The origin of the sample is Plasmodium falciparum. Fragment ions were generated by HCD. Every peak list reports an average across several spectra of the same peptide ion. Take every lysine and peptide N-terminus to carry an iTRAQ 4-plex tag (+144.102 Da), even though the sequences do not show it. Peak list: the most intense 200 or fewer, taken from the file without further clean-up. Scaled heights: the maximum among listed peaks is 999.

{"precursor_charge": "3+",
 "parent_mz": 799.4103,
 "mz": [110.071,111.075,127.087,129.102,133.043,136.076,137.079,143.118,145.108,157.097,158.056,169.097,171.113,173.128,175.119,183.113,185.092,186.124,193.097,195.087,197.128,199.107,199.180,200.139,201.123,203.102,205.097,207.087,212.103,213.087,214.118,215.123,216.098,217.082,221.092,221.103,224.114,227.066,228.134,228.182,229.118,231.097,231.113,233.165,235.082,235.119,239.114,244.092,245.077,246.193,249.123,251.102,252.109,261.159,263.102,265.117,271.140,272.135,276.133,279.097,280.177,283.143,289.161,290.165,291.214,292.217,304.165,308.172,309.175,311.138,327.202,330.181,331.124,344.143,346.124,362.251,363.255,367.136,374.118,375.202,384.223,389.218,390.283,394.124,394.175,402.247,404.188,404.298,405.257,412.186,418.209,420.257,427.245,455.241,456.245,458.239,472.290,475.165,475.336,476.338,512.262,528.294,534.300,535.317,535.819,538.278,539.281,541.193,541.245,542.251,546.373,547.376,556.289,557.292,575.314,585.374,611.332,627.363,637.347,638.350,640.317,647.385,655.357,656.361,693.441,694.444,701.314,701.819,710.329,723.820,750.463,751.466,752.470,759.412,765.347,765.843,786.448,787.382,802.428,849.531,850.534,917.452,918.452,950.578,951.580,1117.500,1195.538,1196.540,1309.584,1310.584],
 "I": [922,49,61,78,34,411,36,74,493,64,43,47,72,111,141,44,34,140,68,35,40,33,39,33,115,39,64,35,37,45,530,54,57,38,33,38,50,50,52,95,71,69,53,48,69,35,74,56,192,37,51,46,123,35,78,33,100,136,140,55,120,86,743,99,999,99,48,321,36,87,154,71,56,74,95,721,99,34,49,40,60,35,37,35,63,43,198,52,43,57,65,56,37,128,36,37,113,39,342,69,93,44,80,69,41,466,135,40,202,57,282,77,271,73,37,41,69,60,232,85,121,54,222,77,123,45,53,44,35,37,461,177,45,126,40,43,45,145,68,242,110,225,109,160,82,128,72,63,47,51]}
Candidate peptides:
* YFTVFDYDNHTVGFALAK | 0.99
Molecular formula: C109[13C]6H162N24[15N]2O30 | Matched intensity: 62% | Bond coverage: 16 of 17 | Protein's organism: Plasmodium falciparum
Marked peaks: y1 at 291.21, y2 at 362.25, y3 at 475.34, y4 at 546.37, y5 at 693.44, y6 at 750.46, y7 at 849.53, y8 at 950.58, b1 at 308.17, b2 at 455.24, b3 at 556.29, b4 at 655.36, b5 at 802.43, b6 at 917.45, b8 at 1195.54, b9 at 1309.58, b10^2 at 723.82, y9-18^2 at 535.32, b3-18 at 538.28, b4-18 at 637.35, b11-18^2 at 765.35, b11-17^2 at 765.84, a1 at 280.18, a2 at 427.25, a3 at 528.29, a4 at 627.36, internal-VG-28 at 129.10, internal-VG at 157.10, internal-TV-28 at 173.13, internal-TV-18 at 183.11, internal-TV at 201.12, internal-GF at 205.10, internal-HT-18 at 221.10, internal-NH-28 at 224.11, internal-FT-18 at 231.11, internal-HT at 239.11, internal-FT at 249.12, internal-DY-28 at 251.10, internal-NH at 252.11, internal-FD at 263.10, internal-GFA at 276.13, internal-DY at 279.10, internal-VGF at 304.17, internal-DNH at 367.14, internal-VGFA at 375.20, internal-GFAL at 389.22, internal-DYD at 394.12, internal-FDYD at 541.19, imm H at 110.07, imm Y at 136.08, tag ion at 145.11, imm H isotope at 111.08, imm Y isotope at 137.08, y1 isotope at 292.22, b1 isotope at 309.18, y2 isotope at 363.26, b2 isotope at 456.25, y3 isotope at 476.34, y9-18^2 isotope at 535.82, b3-18 isotope at 539.28, y4 isotope at 547.38, b3 isotope at 557.29, b4-18 isotope at 638.35, b4 isotope at 656.36, y5 isotope at 694.44, y6 isotope at 751.47, y6 2nd isotope at 752.47, y7 isotope at 850.53, b6 isotope at 918.45, y8 isotope at 951.58, b8 isotope at 1196.54, b9 isotope at 1310.58